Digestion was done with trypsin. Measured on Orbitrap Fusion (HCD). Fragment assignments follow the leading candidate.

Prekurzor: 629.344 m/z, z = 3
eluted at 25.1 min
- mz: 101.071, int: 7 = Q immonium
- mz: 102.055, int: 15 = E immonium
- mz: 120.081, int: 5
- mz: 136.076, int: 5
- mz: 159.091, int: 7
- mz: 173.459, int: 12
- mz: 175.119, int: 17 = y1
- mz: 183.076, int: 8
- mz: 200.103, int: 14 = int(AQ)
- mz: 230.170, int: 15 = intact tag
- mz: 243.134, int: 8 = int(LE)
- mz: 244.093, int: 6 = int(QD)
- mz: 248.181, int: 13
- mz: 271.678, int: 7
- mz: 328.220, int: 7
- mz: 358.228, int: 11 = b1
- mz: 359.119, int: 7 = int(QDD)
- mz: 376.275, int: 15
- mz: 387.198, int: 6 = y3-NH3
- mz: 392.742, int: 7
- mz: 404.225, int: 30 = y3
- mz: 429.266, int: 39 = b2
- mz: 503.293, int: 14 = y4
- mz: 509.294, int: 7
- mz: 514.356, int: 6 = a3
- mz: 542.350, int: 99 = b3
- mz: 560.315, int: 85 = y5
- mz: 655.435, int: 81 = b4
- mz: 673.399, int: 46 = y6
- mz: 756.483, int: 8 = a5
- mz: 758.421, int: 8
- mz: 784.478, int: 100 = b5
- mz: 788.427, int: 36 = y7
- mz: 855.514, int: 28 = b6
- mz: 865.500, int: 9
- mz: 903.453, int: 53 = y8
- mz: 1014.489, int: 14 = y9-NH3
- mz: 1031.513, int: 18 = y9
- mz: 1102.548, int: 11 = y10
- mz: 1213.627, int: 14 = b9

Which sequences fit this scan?
(tmt)-QALLEAQDDLGVTQR - 99%

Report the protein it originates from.
Dynein axonemal heavy chain 1 (DNAH1, Q9P2D7), residues 3058 to 3072.

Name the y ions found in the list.
y1, y3, y4, y5, y6, y7, y8, y9 and y10.

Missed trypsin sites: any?
No missed sites.